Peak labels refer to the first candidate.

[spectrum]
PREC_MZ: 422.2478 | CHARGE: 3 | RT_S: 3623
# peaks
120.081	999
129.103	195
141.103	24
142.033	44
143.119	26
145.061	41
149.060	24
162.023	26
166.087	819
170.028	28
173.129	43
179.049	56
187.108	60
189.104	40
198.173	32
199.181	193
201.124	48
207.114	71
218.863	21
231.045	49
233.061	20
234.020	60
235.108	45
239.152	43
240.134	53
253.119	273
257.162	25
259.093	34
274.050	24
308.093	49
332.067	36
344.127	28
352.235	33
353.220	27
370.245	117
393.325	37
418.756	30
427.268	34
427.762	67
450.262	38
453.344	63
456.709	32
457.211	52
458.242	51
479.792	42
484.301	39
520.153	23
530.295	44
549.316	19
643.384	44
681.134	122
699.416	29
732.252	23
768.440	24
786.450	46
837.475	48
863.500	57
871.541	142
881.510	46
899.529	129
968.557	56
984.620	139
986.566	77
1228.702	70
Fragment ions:
166.087 → y1
253.119 → y2
257.162 → b2
370.245 → b3
699.416 → b6
786.450 → b7
899.529 → b8
235.108 → y2-H2O
239.152 → b2-H2O
240.134 → b2-NH3
352.235 → b3-H2O
353.220 → b3-NH3
768.440 → b7-H2O
881.510 → b8-H2O
871.541 → a8
173.129 → internal SL-CO
201.124 → internal SL
120.081 → imm. F
Best match: KQIKNSSLLSF
Est. probability: 0.99
Modifications: none | Calculated mass: 1263.7187 Da | Precursor error: +2.3 ppm | Cleavages seen: 7 of 10 | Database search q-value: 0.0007 | Species: Homo sapiens | Neutral mass: 1263.722 Da | Order not fixed by the main ion series: K1-Q2, K4-S6

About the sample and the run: The sample was prepared from Homo sapiens. The sample: extract: MHC class I immunoprecipitated peptides. The experiment did not involve protease digestion of the sample. Instrument | orbitrap.